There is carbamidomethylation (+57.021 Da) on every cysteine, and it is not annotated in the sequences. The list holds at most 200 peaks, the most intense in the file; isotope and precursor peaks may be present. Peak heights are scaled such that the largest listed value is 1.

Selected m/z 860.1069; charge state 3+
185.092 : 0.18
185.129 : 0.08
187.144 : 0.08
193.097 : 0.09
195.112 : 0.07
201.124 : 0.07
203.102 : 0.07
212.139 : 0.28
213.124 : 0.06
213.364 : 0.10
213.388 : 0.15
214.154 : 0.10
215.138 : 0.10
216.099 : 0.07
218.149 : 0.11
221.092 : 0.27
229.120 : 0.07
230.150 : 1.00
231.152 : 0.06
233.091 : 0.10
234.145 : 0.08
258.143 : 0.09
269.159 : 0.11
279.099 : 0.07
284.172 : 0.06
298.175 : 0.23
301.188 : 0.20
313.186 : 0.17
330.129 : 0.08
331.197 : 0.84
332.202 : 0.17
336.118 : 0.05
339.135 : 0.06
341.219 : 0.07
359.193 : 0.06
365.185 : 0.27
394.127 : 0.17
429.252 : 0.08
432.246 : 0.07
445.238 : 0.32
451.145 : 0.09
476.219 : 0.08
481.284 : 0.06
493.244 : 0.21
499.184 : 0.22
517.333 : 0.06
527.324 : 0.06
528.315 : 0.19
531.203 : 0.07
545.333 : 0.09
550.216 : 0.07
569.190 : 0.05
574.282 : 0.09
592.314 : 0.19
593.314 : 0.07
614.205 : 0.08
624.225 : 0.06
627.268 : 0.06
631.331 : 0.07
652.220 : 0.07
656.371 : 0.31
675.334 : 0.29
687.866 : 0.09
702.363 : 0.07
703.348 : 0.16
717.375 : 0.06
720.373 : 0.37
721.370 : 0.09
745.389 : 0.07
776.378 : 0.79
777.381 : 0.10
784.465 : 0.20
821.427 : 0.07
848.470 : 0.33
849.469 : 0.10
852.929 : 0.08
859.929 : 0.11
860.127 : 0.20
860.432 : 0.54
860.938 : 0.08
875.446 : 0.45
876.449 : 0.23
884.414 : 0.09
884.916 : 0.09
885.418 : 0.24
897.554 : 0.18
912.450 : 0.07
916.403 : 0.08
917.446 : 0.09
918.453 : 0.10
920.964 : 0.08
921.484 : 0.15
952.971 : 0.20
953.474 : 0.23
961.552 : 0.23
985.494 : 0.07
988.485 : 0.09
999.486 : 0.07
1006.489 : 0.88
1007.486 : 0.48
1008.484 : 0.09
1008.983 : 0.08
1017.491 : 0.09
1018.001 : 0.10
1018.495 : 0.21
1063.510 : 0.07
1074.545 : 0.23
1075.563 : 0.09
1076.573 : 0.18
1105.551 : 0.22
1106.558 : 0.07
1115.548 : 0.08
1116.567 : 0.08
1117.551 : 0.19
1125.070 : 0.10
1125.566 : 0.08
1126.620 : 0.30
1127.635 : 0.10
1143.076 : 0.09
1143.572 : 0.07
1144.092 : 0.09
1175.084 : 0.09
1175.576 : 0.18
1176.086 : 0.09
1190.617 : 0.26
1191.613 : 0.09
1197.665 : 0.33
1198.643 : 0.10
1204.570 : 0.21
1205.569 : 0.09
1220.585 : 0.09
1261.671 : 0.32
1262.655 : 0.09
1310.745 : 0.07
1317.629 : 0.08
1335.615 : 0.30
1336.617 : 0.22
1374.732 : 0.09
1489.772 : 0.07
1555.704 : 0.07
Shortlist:
1. TKTTLEAENTDLANDLKQVQM(ox)AK [high]
Modified residues: oxidation on M21
Calculated mass: 2577.2956 Da
Precursor error: +1.3 ppm
Intensity explained: 47%
Bond coverage: 20 of 22
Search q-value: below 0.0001
From protein: Myosin motor domain-containing protein (DPMN_026642, A0A9D4RDQ0)
Location: 1118-1140
Observed mass: 2577.299 Da
Residues whose order the peaks leave open: T1-K2, A22-K23
Fragment matches: 218.15 [y2]; 365.19 [y3]; 493.24 [y4]; 592.31 [y5]; 720.37 [y6]; 848.47 [y7]; 961.55 [y8]; 481.28 [y8^2+]; 1076.57 [y9]; 1190.62 [y10]; 1261.67 [y11]; 631.33 [y11^2+]; 1374.73 [y12]; 687.87 [y12^2+]; 1489.77 [y13]; 745.39 [y13^2+]; 852.93 [y15^2+]; 917.45 [y16^2+]; 952.97 [y17^2+]; 1017.49 [y18^2+]; 1175.08 [y21^2+]; 230.15 [b2]; 331.20 [b3]; 432.25 [b4]; 545.33 [b5]; 988.49 [b9]; 1204.57 [b11]; 201.12 [y2-NH3]; 301.19 [y3-CH4SO]; 476.22 [y4-NH3]; 528.32 [y5-CH4SO]; 703.35 [y6-NH3]; 784.47 [y7-CH4SO]; 897.55 [y8-CH4SO]; 1126.62 [y10-CH4SO]; 1197.67 [y11-CH4SO]; 1310.75 [y12-CH4SO]; 1115.55 [y20-H2O^2+]; 212.14 [b2-H2O]; 213.12 [b2-NH3]; 313.19 [b3-H2O]; 527.32 [b5-H2O]; 656.37 [b6-H2O]; 920.96 [b17-H2O^2+]; 985.49 [b18-NH3^2+]; 517.33 [a5]; 330.13 [EAE internal]; 231.15 [b2 13C]; 332.20 [b3 13C]; 593.31 [y5 13C]; 721.37 [y6 13C]; 849.47 [y7 13C]; 953.47 [y17^2+ 13C]; 1018.00 [y18^2+ 13C]; 1018.50 [y18^2+ 13C2]; 1175.58 [y21^2+ 13C]; 1176.09 [y21^2+ 13C2]; 1191.61 [y10 13C]; 1205.57 [b11 13C]

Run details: Derived from Dreissena polymorpha. Protein cleavage by trypsin. Data were collected on Q Exactive HF.